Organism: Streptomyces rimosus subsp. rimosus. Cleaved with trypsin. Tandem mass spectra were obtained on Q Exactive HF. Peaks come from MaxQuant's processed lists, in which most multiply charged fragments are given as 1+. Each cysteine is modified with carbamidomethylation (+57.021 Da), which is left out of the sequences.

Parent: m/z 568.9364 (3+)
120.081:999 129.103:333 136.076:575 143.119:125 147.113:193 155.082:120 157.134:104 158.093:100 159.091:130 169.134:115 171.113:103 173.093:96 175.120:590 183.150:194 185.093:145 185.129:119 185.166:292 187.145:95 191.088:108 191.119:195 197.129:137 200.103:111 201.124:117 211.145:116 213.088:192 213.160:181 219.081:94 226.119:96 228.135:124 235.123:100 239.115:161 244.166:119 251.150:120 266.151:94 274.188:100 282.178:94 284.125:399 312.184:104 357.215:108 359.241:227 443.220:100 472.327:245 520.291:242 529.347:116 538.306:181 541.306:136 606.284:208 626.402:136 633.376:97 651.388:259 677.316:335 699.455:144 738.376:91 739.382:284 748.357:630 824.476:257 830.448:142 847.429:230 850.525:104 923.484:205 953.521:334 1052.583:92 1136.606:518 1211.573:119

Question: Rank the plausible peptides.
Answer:
#1 FAQFSGGYVAAYMHR | 99%

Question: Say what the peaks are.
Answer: 120.081 immonium F; 136.076 immonium Y; 158.093 y1-NH3; 175.120 y1; 191.119 a2; 312.184 y2; 443.220 y3; 606.284 y4; 677.316 y5; 748.357 y6; 847.429 y7; 1211.573 y11

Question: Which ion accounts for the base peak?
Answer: The peak at m/z 120.081 is the ion immonium F, which here means the immonium ion of phenylalanine.